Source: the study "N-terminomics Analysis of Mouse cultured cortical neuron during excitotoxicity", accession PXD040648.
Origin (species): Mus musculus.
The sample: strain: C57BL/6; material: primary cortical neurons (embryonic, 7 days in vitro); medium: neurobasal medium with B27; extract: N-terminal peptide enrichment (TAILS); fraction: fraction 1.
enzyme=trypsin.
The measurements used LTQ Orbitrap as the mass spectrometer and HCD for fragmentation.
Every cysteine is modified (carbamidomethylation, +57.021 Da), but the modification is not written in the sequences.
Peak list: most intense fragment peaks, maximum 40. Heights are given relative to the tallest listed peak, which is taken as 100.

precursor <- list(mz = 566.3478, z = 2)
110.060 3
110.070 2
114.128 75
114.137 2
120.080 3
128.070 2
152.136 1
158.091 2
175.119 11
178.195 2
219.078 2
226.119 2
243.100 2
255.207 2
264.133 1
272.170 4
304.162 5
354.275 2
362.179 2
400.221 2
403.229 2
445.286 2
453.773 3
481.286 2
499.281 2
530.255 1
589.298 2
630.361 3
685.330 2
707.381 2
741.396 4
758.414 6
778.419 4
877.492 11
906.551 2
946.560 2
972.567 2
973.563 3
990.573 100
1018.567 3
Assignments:
y(9): 990.573
a(1): 114.128
y(1): 175.119
y(8): 877.492
y(7): 778.419
immonium F: 120.080
y(9)-H2O isotope: 973.563
y(1)-NH3: 158.091
y(9)-H2O: 972.567
y(3)-NH3: 362.179
b(2): 255.207
y(6): 707.381
b(3): 354.275
internal ATNL: 400.221
Suggested sequence: (me2)-ILVATNLFGR
Conf.: strong, 90%
PTMs: dimethylation on the N-terminus | Theoretical neutral mass: 1130.6812 Da | Mass error: -0.1 ppm | Explained intensity: 78% | Observed mass: 1130.681 Da